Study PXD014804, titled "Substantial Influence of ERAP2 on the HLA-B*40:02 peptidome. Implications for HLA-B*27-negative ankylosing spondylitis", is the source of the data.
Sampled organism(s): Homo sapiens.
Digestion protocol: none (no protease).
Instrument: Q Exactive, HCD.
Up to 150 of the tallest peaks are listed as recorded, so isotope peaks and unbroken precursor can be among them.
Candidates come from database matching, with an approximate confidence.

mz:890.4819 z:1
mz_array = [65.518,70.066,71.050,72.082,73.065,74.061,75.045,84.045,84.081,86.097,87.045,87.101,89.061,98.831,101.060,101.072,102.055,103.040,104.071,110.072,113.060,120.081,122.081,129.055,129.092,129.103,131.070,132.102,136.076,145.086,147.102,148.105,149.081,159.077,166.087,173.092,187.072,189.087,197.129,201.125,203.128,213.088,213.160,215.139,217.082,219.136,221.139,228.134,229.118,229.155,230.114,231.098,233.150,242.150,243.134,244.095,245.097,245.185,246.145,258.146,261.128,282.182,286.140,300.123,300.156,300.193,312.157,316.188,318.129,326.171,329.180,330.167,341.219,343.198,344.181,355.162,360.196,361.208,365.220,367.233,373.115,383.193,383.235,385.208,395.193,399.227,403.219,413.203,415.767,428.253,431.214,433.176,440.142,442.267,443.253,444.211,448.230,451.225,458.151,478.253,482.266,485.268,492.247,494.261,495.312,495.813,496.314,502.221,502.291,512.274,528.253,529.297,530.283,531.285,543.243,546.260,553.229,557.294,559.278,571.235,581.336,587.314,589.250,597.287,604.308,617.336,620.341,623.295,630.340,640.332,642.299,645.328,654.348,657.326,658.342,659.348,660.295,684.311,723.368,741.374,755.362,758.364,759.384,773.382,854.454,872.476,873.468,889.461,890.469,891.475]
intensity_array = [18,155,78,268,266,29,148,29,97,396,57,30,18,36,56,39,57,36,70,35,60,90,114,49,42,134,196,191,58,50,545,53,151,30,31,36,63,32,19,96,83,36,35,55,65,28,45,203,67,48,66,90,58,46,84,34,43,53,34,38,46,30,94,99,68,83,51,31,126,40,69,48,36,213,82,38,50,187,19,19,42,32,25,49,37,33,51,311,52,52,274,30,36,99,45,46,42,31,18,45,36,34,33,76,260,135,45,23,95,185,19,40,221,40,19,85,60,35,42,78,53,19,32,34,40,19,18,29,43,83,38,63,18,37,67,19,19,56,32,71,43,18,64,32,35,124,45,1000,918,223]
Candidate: TESLVQTL
Certainty: secure, 99%
Also possible: -
PTMs: none | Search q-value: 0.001 | From protein: Cyclin-dependent kinase 12 (CDK12, Q9NYV4) | Residues: 1363-1370 | Species: Homo sapiens | Observed mass: 889.475 Da | Residues the ladder does not order: T1-E2
Peak labels: 86.097 -> L/I immonium; 413.203 -> b4-H2O; 431.214 -> b4; 72.082 -> V immonium; 530.283 -> b5; 343.198 -> y3-H2O; 132.102 -> y1; 361.208 -> y3; 512.274 -> b5-H2O; 318.129 -> b3; 872.476 -> precursor-H2O; 442.267 -> y4-H2O; 502.291 -> a5; 231.098 -> b2; 640.332 -> b6-H2O; 300.193 -> int SLV; 741.374 -> b7-H2O; 329.180 -> int VQT; 658.342 -> b6; 759.384 -> b7; 233.150 -> y2; 102.055 -> E immonium; 215.139 -> y2-H2O; 428.253 -> int SLVQ; 312.157 -> int ESL-H2O; 403.219 -> a4; 330.167 -> int ESL; 443.253 -> y4-NH3; 531.285 -> b5 iso1; 101.072 -> Q immonium; 341.219 -> int LVQ; 282.182 -> int SLV-H2O; 87.101 -> L/I immonium iso1; 84.045 -> E-H2O immonium; 74.061 -> a1; 659.348 -> b6 iso1